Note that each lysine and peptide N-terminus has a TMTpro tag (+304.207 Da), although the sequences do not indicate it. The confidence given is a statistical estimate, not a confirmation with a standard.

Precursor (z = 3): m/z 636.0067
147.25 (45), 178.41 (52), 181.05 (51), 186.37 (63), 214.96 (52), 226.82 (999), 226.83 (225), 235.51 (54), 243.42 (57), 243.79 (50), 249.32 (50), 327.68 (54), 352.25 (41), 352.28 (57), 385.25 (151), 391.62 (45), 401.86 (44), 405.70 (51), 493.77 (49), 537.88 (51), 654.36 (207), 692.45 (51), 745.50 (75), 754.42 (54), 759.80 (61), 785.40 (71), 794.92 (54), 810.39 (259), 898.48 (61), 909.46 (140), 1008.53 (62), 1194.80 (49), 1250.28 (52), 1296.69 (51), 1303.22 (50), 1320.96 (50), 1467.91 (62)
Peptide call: GDFADVVLMPGDPLR
Match confidence: very likely, 90%
Close rivals: none
PTMs: only the fixed ones | Elemental formula: C79[13C]7H137N19[15N]2O25S | Mass error: -0.4 ppm | Bond coverage: 6 of 14 | Observed mass: 1904.998 Da | Cleavage: one end was not made by the enzyme | Order taken from the database: G1-D5, P10-D12, P13-R15
Peak identities: 385.25 y3+, 654.36 y6+, 327.68 y6++, 785.40 y7+, 898.48 y8+, 810.39 b5+, 909.46 b6+, 1008.53 b7+

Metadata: The digest was prepared with trypsin. Data were collected on Orbitrap Fusion Lumos.